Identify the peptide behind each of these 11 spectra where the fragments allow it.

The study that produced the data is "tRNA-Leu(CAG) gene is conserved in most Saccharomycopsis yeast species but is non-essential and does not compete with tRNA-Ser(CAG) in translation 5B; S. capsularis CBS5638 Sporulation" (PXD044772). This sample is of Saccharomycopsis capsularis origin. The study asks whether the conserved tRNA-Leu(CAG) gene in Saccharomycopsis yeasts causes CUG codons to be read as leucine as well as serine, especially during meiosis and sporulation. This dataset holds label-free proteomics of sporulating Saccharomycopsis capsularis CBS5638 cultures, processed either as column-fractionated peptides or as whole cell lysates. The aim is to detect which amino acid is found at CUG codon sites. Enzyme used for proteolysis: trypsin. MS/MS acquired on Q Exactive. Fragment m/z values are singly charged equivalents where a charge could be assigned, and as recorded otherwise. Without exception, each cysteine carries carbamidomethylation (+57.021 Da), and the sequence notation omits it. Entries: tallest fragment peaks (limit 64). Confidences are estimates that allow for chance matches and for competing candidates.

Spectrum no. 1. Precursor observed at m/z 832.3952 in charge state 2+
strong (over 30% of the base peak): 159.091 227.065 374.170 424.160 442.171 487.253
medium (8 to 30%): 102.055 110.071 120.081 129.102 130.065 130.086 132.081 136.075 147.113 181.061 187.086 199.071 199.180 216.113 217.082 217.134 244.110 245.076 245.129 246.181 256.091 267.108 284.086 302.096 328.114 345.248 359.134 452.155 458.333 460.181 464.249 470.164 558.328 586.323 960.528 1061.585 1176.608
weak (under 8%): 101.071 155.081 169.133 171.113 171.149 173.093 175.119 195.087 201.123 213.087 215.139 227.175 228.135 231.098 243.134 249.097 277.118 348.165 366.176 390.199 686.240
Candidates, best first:
* EDGWDTEPFELVVK (high, 99%)
Ion assignments:
* 147.113 = y1
* 246.181 = y2
* 345.248 = y3
* 458.333 = y4
* 960.528 = y8
* 1061.585 = y9
* 1176.608 = y10
* 245.076 = b2
* 302.096 = b3
* 129.102 = y1-18
* 130.086 = y1-17
* 227.065 = b2-18
* 284.086 = b3-18
* 470.164 = b4-18
* 686.240 = b6-18
* 102.055 = a1
* 217.082 = a2
* 213.087 = TE-18 internal
* 215.139 = EL-28 internal
* 216.113 = GW-28 internal
* 217.134 = PF-28 internal
* 231.098 = TE internal
* 243.134 = EL internal
* 244.110 = GW internal
* 245.129 = PF internal
* 277.118 = FE internal
* 359.134 = DGW internal
* 374.170 = EPF internal
* 390.199 = FEL internal
* 460.181 = GWDT internal
* 487.253 = PFEL internal
* 586.323 = PFELV internal
* 120.081 = imm(F)
* 159.091 = imm(W)

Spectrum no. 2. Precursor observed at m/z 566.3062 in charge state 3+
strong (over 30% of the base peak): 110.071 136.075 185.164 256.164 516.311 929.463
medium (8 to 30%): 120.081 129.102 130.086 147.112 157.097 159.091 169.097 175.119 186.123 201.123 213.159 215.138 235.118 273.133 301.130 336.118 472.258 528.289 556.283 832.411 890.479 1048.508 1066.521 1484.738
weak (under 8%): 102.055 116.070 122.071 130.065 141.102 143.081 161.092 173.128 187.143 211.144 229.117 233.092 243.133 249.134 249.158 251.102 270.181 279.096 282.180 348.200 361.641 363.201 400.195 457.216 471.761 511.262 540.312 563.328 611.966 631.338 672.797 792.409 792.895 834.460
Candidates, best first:
* IVGVVYHPSNN[Deamidated]ELVR (high, 99%)
Ion assignments:
* 175.119 = y1
* 516.311 = y4
* 631.338 = y5
* 832.411 = y7
* 929.463 = y8
* 1066.521 = y9
* 1484.738 = y13
* 792.409 = y14(2+)
* 213.159 = b2
* 270.181 = b3
* 1048.508 = y9-18
* 185.164 = a2
* 129.102 = VG-28 internal
* 157.097 = VG internal
* 215.138 = EL-28 internal
* 235.118 = HP internal
* 243.133 = EL internal
* 256.164 = VGV internal
* 273.133 = YH-28 internal
* 301.130 = YH internal
* 400.195 = VYH internal
* 102.055 = imm(E)
* 110.071 = imm(H)
* 136.075 = imm(Y)

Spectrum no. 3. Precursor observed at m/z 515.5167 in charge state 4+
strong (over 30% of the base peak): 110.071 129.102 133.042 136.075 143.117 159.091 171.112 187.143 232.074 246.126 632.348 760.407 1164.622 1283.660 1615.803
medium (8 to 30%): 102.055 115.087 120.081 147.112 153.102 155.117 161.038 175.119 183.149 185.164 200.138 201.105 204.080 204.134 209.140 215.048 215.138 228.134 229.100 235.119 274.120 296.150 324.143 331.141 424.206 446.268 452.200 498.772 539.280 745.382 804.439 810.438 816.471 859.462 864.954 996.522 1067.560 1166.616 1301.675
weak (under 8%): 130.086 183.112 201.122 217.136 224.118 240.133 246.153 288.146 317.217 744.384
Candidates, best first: none found

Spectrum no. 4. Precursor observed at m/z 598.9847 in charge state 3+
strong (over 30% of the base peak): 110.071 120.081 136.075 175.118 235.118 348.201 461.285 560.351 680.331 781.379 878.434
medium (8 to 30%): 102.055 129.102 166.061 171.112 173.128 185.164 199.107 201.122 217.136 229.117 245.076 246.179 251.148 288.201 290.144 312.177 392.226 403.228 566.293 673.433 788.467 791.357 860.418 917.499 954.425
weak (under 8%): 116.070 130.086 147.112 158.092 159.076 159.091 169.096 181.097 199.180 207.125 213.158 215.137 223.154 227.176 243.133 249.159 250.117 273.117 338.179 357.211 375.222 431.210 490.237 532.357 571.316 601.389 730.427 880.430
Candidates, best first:
* PHIIVLDEPTNYLDR (high, 98%)
Ion assignments:
* 175.118 = y1
* 290.144 = y2
* 403.228 = y3
* 566.293 = y4
* 680.331 = y5
* 781.379 = y6
* 878.434 = y7
* 235.118 = b2
* 348.201 = b3
* 461.285 = b4
* 560.351 = b5
* 673.433 = b6
* 788.467 = b7
* 917.499 = b8
* 158.092 = y1-17
* 273.117 = y2-17
* 860.418 = y7-18
* 431.210 = y7-17(2+)
* 207.125 = a2
* 532.357 = a5
* 171.112 = PT-28 internal
* 181.097 = PT-18 internal
* 185.164 = IV-28 internal
* 199.107 = PT internal
* 199.180 = II-28 internal
* 201.122 = LD-28 internal
* 213.158 = IV internal
* 223.154 = HI-28 internal
* 227.176 = II internal
* 229.117 = LD internal
* 245.076 = DE internal
* 251.148 = HI internal
* 102.055 = imm(E)
* 110.071 = imm(H)
* 136.075 = imm(Y)

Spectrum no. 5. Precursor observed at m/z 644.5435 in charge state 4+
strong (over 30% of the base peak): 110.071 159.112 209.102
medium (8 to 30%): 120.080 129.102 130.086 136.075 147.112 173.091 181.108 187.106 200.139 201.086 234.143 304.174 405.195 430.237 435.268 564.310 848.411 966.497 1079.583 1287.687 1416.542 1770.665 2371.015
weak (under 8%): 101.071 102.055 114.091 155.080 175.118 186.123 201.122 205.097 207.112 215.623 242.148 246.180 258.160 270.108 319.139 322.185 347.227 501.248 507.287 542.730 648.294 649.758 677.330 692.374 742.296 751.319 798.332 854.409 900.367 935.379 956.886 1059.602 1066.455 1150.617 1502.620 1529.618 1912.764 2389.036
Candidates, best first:
* SVEMHHETLEQGLPGDNVGFNVK + a calcium ion in place of two protons (+37.947 Da) (site open) (low, 40%)
Ion assignments:
* 147.112 = y1
* 246.180 = y2
* 507.287 = y4
* 564.310 = y5
* 2389.036 = y21
* 187.106 = b2
* 1416.542 = b12
* 1529.618 = b13
* 1912.764 = b17
* 956.886 = b17(2+)
* 129.102 = y1-18
* 130.086 = y1-17
* 2371.015 = y21-18
* 159.112 = a2
* 155.080 = PG internal
* 205.097 = GF internal
* 270.108 = PGD internal
* 319.139 = GFN internal
* 101.071 = imm(Q)
* 102.055 = imm(E)
* 110.071 = imm(H)
* 120.080 = imm(F)

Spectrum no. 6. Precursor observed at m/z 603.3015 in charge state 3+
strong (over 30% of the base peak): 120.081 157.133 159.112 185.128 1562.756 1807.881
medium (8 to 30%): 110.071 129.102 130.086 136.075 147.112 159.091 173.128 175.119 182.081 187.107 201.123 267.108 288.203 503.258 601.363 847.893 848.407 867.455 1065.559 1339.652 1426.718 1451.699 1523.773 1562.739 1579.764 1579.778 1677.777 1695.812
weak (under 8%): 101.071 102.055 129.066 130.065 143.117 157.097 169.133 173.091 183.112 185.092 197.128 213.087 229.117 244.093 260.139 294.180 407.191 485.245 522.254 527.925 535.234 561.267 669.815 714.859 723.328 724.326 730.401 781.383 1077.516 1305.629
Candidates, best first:
* LDQLIYVPLPDEQAR, carrying a calcium ion in place of two protons (+37.947 Da) at an undetermined site (fairly high, 90%)
Ion assignments:
* 175.119 = y1
* 503.258 = y4
* 669.815 = y11(2+)
* 1451.699 = y12
* 1579.778 = y13
* 847.893 = y14(2+)
* 229.117 = b2
* 1305.629 = b11
* 1562.739 = b13
* 485.245 = y4-18
* 1562.756 = y13-17
* 781.383 = y13-18(2+)
* 1677.777 = y14-17
* 201.123 = a2
* 1807.881 = p
* 101.071 = imm(Q)
* 102.055 = imm(E)
* 136.075 = imm(Y)

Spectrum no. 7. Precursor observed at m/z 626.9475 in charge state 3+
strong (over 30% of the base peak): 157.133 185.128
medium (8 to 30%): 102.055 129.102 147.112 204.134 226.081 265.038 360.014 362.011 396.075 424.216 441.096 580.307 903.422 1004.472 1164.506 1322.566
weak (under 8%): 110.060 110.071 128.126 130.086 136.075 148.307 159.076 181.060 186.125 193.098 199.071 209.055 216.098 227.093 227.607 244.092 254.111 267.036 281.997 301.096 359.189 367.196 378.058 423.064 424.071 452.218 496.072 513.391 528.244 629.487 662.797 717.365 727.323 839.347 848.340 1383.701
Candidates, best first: unidentified

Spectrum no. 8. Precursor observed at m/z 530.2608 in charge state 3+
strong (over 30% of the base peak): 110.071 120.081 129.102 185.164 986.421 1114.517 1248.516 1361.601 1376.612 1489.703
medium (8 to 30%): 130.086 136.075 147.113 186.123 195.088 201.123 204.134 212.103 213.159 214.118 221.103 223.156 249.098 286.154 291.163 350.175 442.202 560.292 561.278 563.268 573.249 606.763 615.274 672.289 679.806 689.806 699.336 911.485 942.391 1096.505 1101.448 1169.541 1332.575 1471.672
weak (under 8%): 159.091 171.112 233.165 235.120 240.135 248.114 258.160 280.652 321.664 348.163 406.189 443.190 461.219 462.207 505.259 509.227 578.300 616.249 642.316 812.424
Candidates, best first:
* VLFDALNGVTGPYGK, carrying a calcium ion in place of two protons (+37.947 Da) at an undetermined site (low, 40%)
Ion assignments:
* 147.113 = y1
* 204.134 = y2
* 615.274 = y12(2+)
* 1376.612 = y13
* 1489.703 = y14
* 213.159 = b2
* 129.102 = y1-18
* 130.086 = y1-17
* 186.123 = y2-18
* 350.175 = y3-17
* 606.763 = y12-17(2+)
* 679.806 = y13-18(2+)
* 1471.672 = y14-18
* 185.164 = a2
* 120.081 = imm(F)
* 136.075 = imm(Y)

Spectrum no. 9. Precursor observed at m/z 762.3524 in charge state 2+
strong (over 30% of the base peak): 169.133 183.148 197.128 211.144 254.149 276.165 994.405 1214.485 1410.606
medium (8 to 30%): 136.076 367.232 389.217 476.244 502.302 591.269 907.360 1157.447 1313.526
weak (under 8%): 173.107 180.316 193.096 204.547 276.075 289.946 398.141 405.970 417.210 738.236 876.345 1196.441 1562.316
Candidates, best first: unassigned

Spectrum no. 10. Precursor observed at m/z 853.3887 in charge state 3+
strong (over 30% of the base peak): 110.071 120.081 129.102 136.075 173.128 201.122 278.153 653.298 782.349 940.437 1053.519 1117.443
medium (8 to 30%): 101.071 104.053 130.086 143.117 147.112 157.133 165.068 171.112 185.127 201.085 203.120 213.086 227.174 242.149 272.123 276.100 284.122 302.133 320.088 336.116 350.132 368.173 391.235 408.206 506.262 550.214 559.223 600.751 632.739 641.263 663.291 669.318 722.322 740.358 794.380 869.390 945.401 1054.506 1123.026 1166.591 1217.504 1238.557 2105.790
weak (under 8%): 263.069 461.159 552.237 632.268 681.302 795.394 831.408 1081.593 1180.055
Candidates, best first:
* MVHN[Deamidated]GIEYGDM[Oxidation]QLIAEAYDIMK (fairly high, 95%)
Ion assignments:
* 147.112 = y1
* 278.153 = y2
* 391.235 = y3
* 506.262 = y4
* 669.318 = y5
* 740.358 = y6
* 869.390 = y7
* 940.437 = y8
* 1053.519 = y9
* 1166.591 = y10
* 368.173 = b3
* 653.298 = b6
* 782.349 = b7
* 945.401 = b8
* 1117.443 = b10
* 559.223 = b10(2+)
* 632.739 = b11(2+)
* 129.102 = y1-18
* 130.086 = y1-17
* 550.214 = b10-18(2+)
* 203.120 = a2
* 143.117 = GI-28 internal
* 157.133 = IA-28 internal
* 171.112 = GI internal
* 185.127 = IA internal
* 201.085 = AE internal
* 227.174 = LI internal
* 242.149 = QL internal
* 263.069 = DM[Oxidation] internal
* 272.123 = AEA internal
* 276.100 = M[Oxidation]Q internal
* 320.088 = GDM[Oxidation] internal
* 336.116 = YGD internal
* 350.132 = EYG internal
* 101.071 = imm(Q)
* 104.053 = imm(M)
* 110.071 = imm(H)
* 136.075 = imm(Y)

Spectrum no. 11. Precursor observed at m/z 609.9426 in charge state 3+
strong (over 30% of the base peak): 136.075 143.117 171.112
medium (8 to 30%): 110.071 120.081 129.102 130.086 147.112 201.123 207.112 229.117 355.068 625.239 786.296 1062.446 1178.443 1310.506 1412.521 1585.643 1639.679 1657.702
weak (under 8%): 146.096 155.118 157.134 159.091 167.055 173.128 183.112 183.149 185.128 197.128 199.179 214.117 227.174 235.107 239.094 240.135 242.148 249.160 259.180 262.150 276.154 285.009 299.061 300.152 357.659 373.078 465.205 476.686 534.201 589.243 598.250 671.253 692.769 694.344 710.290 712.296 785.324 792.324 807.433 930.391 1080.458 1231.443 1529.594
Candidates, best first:
* GLAYIDDYLNQDYVK with a calcium ion in place of two protons (+37.947 Da); the site is not settled (fairly high, 90%)
Ion assignments:
* 147.112 = y1
* 598.250 = y9(2+)
* 1310.506 = y10
* 712.296 = y11(2+)
* 1657.702 = y13
* 171.112 = b2
* 242.148 = b3
* 786.296 = b7
* 1062.446 = b9
* 129.102 = y1-18
* 130.086 = y1-17
* 589.243 = y9-18(2+)
* 785.324 = y12-17(2+)
* 1639.679 = y13-18
* 143.117 = a2
* 157.134 = LA-28 internal
* 185.128 = LA internal
* 201.123 = ID-28 internal
* 207.112 = AY-28 internal
* 229.117 = ID internal
* 235.107 = AY internal
* 136.075 = imm(Y)